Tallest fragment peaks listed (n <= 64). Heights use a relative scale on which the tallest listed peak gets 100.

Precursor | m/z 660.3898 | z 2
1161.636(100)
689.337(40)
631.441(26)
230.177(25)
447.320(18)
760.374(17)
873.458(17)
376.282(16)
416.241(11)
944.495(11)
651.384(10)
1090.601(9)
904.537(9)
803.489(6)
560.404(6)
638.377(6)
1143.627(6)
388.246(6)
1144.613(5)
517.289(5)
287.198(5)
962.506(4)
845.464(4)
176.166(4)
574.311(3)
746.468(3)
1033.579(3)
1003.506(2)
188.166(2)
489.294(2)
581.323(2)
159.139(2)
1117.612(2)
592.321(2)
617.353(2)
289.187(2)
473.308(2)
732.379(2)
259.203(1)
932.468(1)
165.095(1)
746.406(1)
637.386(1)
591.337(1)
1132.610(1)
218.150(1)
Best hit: [+229.1629]-GETGDAIAK[+229.1629]
Assignment confidence: almost certain
Other possibilities: -
Modifications: a TMT 6/10/11-plex tag on the N-terminus and a TMT 6/10/11-plex tag on K9 | Formula: C51[13C]8H100N12[15N]2O19 | Calculated mass: 1318.7498 Da | Precursor mass error: +11.5 ppm | Intensity explained: 54% | Protein: Uncharacterized protein YqjD (yqjD, P64583) | Protein positions: 55-63 | Peptide ends: one end was not made by the enzyme | Stretches of unproven order: none
Annotation: a1 (259.203), b1 (287.198), y1 (376.282), a2 (388.246), b2 (416.241), y2 (447.320), a3 (489.294), b3 (517.289), y3 (560.404), b4 (574.311), y4 (631.441), p-H2O++ (651.384), b5 (689.337), a6 (732.379), y5 (746.468), b6 (760.374), y6 (803.489), a7 (845.464), b7 (873.458), y7 (904.537), b8 (944.495), y8 (1033.579)

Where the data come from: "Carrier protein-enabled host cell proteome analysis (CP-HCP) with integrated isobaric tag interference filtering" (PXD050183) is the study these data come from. Sample species: Escherichia coli. Conditions of this sample: strain: DH5-alpha; material: cell lysate digest; medium: LB broth. The proteins had been digested by trypsin. Instrument used: Orbitrap Fusion. Fragmentation used: HCD.